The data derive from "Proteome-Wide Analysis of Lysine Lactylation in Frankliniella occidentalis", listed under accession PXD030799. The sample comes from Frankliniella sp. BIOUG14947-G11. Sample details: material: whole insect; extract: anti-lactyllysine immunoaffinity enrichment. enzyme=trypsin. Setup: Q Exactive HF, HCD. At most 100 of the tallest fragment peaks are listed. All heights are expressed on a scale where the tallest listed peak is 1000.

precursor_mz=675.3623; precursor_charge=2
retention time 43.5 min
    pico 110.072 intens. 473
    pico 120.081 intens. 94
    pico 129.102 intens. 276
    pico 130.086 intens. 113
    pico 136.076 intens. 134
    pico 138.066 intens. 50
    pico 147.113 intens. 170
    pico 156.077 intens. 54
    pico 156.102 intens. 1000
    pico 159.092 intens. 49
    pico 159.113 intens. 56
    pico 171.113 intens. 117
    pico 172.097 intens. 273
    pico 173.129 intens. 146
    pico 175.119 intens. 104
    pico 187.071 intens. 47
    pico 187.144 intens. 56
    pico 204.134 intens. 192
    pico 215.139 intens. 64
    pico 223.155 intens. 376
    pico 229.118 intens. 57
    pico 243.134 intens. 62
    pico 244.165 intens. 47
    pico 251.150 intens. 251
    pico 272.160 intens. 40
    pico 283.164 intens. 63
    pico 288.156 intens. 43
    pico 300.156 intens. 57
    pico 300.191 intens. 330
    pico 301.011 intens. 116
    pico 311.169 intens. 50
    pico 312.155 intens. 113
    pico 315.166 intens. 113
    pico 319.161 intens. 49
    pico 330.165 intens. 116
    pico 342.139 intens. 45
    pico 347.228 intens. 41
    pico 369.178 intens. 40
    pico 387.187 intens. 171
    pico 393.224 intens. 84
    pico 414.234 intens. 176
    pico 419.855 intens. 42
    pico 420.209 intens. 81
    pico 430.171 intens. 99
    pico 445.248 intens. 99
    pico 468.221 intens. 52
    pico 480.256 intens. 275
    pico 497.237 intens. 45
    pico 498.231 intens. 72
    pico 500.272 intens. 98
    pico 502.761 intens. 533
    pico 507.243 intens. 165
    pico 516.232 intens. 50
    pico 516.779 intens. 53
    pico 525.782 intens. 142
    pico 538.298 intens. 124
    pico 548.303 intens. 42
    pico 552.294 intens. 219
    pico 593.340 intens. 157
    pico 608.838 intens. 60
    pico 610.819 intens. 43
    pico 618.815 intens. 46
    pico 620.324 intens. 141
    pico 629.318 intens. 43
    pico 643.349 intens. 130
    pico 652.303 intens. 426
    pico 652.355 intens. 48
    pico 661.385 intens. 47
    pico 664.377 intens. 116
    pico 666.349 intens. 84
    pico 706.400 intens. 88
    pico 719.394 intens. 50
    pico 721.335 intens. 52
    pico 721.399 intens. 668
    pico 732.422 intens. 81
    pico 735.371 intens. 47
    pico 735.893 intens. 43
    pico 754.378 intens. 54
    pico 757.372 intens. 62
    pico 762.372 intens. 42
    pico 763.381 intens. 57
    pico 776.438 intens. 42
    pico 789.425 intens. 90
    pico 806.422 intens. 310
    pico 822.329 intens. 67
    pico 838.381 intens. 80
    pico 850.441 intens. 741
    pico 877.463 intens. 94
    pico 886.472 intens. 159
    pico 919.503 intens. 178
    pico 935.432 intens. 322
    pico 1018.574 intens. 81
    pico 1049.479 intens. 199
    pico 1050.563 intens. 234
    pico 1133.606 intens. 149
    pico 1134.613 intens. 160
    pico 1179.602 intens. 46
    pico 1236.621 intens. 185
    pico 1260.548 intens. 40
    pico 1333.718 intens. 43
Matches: {"IGEK(+72.02)EGAISAFR": 0.90}
Mods: lactylation on K4
Formula: C59H96N16O20
Theoretical neutral mass: 1348.6987 Da
Error: +8.4 ppm
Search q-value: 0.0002
From protein: 26S proteasome non-ATPase regulatory subunit 6 (LOC113213656, A0A6J1T6L0)
Residues: 114-125
Neutral mass: 1348.710 Da
Order not shown by the fragments: A10-F11
Fragment annotation: y1 175.119; y3 393.224; y4 480.256; y5 593.340; y6 664.377; y7 721.399; y8 850.441; y9 1050.563; y9(2+) 525.782; y10 1179.602; y11 1236.621; y11(2+) 618.815; b2 171.113; b3 300.156; b4 500.272; b5 629.318; b7 757.372; y9-H2O(2+) 516.779; a3 272.160; p-H2O(2+) 666.349; internal GEK(+72.02)-H2O 369.178; internal GEK(+72.02) 387.187; internal GEK(+72.02)E 516.232; imm F 120.081